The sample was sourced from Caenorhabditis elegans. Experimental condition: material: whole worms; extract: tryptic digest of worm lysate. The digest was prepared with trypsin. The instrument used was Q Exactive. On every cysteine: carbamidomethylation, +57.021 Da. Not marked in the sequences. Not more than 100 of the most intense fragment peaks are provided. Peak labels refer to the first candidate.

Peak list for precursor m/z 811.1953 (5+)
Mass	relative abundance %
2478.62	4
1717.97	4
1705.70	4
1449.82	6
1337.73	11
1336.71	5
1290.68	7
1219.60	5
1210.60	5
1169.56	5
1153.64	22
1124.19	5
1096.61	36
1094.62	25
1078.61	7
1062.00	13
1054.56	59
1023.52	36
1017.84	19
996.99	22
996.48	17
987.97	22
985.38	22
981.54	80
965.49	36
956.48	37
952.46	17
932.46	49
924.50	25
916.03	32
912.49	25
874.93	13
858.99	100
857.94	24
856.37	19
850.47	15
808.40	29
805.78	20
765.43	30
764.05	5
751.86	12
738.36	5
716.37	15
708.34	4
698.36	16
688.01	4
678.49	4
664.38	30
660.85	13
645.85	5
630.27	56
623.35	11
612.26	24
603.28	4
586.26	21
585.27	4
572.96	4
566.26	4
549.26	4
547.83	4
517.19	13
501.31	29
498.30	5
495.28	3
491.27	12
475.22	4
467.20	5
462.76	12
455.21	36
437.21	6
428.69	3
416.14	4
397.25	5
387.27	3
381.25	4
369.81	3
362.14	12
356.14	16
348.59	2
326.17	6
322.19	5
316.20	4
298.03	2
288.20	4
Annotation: y2 +LR 288.20 | y3 +V 387.27 | y4 +N 501.31 | y5 +Y 664.38 | y6 +T 765.43 | y7 +F 912.49 | y9 +AA 1054.56 | y10 +V 1153.64 | y11 +H 1290.68 | y11++ 645.85 | y15++ 874.93 | y17++ +EN 996.48 | y18++ +M 1062.00 | y18+++ 708.34 | y20++ +SQ 1169.56 | b3 +M(+15.99)MH 416.14 | b4 +T 517.19 | b5 +I 630.27 | b7 +PE 856.37 | b7++ 428.69 | b13++ 751.86 | b14++ +I 808.40 | b15++ +V 857.94 | b17++ +SQ 965.49 | y17-NH3++ 987.97 | b5-H2O 612.26 | b17-H2O++ 956.48 | LAH internal 322.19 | EPV internal 326.17 | PEE internal 356.14 | PVLA internal 381.25 | EEPV internal 455.21 | SNQH internal 467.20
Proposed sequence: M(+15.99)MHTIPEEPVLAHIVSQMENESNQHVAAFTYNVLR
Estimated confidence: 0.65
Not ruled out: MM(+15.99)HTIPEEPVLAHIVSQMENESNQHVAAFTYNVLR, 0.30
Precursor neutral mass: 4050.940 Da